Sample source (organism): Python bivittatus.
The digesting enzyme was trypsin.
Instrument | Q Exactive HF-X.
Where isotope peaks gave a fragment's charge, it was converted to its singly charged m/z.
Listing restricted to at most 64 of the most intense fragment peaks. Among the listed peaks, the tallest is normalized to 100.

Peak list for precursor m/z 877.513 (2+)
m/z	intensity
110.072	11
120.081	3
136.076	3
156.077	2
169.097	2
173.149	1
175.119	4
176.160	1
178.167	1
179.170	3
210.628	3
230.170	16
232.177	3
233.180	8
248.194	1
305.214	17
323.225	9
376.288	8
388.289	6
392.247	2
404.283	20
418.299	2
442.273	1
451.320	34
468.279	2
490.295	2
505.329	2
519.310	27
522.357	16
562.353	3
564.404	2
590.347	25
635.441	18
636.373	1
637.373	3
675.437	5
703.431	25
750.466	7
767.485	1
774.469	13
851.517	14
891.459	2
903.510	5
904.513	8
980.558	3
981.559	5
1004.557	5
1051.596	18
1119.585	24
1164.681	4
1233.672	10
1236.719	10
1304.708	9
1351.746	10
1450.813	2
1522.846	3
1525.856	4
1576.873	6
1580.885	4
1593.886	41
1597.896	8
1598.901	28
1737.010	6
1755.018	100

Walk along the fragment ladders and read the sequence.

Given a precursor m/z of 877.513 and a charge of 2+, the neutral mass equals 1753.011 Da.

In the y series, reading runs from the C-terminus and begins at water plus a proton (19.018):
y1 451.320: +432.302 = K(+304.21)
y2 522.357: +71.037 = A
y3 635.441: +113.084 = L/I
y4 750.466: +115.025 = D
y5 851.517: +101.051 = T
y6 980.558: +129.041 = E
y7 1051.596: +71.038 = A
y8 1164.681: +113.085 = L/I
Taking the last y ion from MH+ leaves 589.34 = possibly E + R, or V + W, after taking off the terminal +304.21

b series, N-terminal end first, starting from the mass of a proton (1.007):
b1 404.283: +403.276 = V with the terminal +304.21
b2 519.310: +115.027 = D
b3 590.347: +71.037 = A
b4 703.431: +113.084 = L/I
b5 774.469: +71.038 = A
b6 903.510: +129.041 = E
b7 1004.557: +101.047 = T
b8 1119.585: +115.028 = D
Delta mass, final b ion to full peptide (MH+ minus water): 616.42 = a stretch of undetermined residues

Record: peptide [TMTpro]-VDAIAETDLAK[TMTpro], matched; mass 1753.012 Da, calculated. Telling L from I takes more than these masses.

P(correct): 99%
Explained peaks:
451.320 → y1
522.357 → y2
635.441 → y3
750.466 → y4
851.517 → y5
980.558 → y6
1051.596 → y7
1164.681 → y8
404.283 → b1
519.310 → b2
590.347 → b3
703.431 → b4
774.469 → b5
903.510 → b6
1004.557 → b7
1119.585 → b8
505.329 → y2-NH3
376.288 → a1
562.353 → a3
675.437 → a4
305.214 → intact tag